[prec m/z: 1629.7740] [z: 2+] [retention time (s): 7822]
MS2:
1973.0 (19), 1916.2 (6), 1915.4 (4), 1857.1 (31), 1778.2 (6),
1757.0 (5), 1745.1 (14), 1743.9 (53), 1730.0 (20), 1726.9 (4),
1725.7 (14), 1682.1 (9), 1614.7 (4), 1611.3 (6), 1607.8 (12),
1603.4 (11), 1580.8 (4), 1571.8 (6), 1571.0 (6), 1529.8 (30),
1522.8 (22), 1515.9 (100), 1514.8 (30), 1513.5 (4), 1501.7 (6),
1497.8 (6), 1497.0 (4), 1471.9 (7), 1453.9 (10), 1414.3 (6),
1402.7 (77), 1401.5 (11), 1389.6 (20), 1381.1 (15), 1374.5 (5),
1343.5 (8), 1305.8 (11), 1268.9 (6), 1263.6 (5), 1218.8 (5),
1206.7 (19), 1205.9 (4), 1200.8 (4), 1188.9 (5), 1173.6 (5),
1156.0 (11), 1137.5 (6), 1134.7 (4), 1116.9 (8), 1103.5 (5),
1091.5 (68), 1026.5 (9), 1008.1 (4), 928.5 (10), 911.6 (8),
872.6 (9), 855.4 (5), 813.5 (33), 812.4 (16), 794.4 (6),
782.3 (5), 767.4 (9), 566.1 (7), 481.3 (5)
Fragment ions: 481.3 b(4), 767.4 b(8), 813.5 y(6), 872.6 b(17)++, 911.6 b(10), 928.5 y(7), 1026.5 b(11), 1091.5 y(8), 1173.6 b(12), 1206.7 y(9), 1305.8 y(10), 1389.6 y(25)++, 1402.7 y(11), 1497.8 y(12)-H2O, 1501.7 a(15), 1515.9 y(12), 1522.8 y(27)++, 1529.8 b(15), 1730.0 y(14), 1743.9 b(17), 1745.1 b(17) iso1, 1857.1 b(18), 1916.2 y(15), 1973.0 y(16)
Putative peptide: TIHEGTGAGSDFLGWVDLPVDYDK[Label:13C(6)15N(2)]EEFSR[Label:13C(6)15N(4)] (0.99)
Modifications: a heavy SILAC label on K24 and a heavy SILAC label on R29
Theoretical neutral mass: 3257.5272 Da
Explained intensity: 66%
Bonds covered: 16 of 28
Protein: Glucose-6-phosphate isomerase (pgi, A6QFH3)
Position in protein: 33-61
Neutral mass: 3257.533 Da

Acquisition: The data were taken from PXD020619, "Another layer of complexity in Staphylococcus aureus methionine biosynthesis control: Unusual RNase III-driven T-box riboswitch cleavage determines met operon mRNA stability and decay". Sample source (organism): Staphylococcus aureus subsp. aureus str. Newman. Digested with trypsin. Fragment ions were generated by CID. Fragment m/z values are accurate only to about 0.5.